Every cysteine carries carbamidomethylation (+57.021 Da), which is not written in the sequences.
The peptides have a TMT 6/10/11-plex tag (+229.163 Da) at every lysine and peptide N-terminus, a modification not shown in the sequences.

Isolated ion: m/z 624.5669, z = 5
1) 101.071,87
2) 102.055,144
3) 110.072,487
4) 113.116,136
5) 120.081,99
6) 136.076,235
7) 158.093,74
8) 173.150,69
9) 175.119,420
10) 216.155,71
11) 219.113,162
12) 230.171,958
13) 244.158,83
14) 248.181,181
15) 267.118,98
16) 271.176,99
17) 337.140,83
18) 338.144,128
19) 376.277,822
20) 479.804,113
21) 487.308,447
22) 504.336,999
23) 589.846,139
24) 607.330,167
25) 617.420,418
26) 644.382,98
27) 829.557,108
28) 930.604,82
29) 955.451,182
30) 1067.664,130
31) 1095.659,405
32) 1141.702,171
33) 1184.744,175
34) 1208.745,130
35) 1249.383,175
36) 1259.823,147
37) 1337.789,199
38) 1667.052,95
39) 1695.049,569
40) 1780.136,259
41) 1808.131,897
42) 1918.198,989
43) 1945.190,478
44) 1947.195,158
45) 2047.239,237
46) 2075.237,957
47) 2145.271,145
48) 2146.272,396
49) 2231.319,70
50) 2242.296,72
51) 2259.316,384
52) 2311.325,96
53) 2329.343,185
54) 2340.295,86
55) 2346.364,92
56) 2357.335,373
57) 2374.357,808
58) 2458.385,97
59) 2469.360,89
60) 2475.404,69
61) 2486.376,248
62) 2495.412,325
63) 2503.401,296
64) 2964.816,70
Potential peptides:
#1 KLEEHLEKLHEANNELQK, high, 99%
Elemental formula: C127[13C]16H236N32[15N]4O40; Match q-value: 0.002; Source protein: Protein Hook homolog 3 (HOOK3, Q86VS8); Residues: 547-564; Protein's organism: Homo sapiens; Order not fixed by the main ion series: K1-E3, E11-A12, N14-E15
Fragment annotation: 376.277 (y1); 504.336 (y2); 617.420 (y3); 829.557 (b3); 479.804 (b4++); 1095.659 (b5); 1208.745 (b6); 1337.789 (b7); 1695.049 (b8); 1808.131 (b9); 1945.190 (b10); 2145.271 (b12); 2259.316 (b13); 487.308 (y2-NH3); 244.158 (y2-NH3++); 2242.296 (b13-NH3); 1067.664 (a5); 1667.052 (a8); 1780.136 (a9); 2231.319 (a13); 101.071 (imm Q); 102.055 (imm E); 110.072 (imm H); 230.171 (whole tag)

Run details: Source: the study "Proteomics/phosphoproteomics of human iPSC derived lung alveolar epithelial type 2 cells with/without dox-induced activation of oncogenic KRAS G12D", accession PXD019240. Sample from Homo sapiens. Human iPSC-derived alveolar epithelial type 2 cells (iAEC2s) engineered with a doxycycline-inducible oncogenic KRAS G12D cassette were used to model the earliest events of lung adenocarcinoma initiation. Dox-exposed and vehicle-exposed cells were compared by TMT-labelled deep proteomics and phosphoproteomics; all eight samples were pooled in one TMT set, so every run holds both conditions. Sample conditions: strain: iPSC line with NKX2-1 GFP and SFTPC tdTomato reporters; material: iPSC-derived alveolar epithelial type 2 cells; genotype: doxycycline-inducible KRAS G12D in AAVS1; extract: whole proteome; tmt mix: doxycycline vs vehicle. Digestion was done with trypsin. Measurements were performed with Q Exactive HF-X as the instrument. Peaks come from MaxQuant's processed lists, in which most multiply charged fragments are given as 1+.